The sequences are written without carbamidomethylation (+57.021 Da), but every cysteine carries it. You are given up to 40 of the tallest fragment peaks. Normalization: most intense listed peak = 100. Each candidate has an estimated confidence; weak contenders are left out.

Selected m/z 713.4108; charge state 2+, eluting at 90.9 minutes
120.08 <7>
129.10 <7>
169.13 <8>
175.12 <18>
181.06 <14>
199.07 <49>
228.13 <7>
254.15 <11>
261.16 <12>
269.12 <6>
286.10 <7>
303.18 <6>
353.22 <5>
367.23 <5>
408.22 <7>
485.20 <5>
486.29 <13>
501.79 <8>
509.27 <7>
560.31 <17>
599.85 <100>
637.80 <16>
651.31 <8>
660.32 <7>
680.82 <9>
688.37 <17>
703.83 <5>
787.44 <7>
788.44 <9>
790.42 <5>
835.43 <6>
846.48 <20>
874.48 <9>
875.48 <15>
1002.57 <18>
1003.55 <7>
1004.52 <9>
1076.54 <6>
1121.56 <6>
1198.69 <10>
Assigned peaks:
175.12  y1 +R
846.48  y8
1002.57  y10 +GV
501.79  y10^2+
1198.69  y12 +PV
599.85  y12^2+
228.13  b3 +GGI
254.15  internal PVG
353.22  internal PVGV
367.23  internal GIPV
Best match: GGIPVGVGQGTTVKR
Conf.: 0.90
Not ruled out: n/a
Molecular formula: C61H108N20O19; Monoisotopic mass: 1424.8100 Da; Bond coverage: 4 of 14; Order taken from the database: G1-I3, P4-V5, G6-V7, G8-K14

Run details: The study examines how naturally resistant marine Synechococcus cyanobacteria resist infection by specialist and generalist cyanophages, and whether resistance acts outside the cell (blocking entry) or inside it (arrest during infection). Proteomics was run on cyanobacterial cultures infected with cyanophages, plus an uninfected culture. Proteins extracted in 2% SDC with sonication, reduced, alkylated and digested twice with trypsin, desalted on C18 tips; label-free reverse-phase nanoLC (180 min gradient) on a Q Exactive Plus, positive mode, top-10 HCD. Proteins were cut into peptides with trypsin. Fragmentation by HCD.